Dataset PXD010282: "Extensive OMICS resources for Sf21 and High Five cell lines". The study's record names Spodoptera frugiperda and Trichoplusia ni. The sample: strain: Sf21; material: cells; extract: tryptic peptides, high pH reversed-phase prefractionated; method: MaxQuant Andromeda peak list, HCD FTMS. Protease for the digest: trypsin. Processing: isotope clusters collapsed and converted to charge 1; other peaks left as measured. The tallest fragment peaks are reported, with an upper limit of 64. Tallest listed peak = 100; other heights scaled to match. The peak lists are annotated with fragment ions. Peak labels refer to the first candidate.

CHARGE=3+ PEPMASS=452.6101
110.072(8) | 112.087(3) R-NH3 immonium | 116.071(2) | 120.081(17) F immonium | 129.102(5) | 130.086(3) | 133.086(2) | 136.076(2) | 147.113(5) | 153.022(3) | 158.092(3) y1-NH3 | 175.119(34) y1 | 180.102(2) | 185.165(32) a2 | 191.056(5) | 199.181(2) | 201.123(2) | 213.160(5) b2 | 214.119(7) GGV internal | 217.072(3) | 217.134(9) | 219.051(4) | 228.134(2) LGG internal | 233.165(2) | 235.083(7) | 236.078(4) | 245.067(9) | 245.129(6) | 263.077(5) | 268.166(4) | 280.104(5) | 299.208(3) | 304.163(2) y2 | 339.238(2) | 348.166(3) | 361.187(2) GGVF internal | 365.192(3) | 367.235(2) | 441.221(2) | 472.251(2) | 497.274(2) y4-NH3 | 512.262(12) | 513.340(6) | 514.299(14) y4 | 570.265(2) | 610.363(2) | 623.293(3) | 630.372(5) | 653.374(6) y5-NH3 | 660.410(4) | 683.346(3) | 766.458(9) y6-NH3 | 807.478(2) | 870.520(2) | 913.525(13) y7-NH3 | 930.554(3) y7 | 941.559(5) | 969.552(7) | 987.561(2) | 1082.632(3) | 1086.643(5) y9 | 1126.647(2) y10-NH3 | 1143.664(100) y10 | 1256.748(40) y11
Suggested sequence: VLGGVFLRPLER
Assignment confidence: 99%
Molecular formula: C63H106N18O15 | Theoretical neutral mass: 1354.8085 Da | Intensity explained: 63% | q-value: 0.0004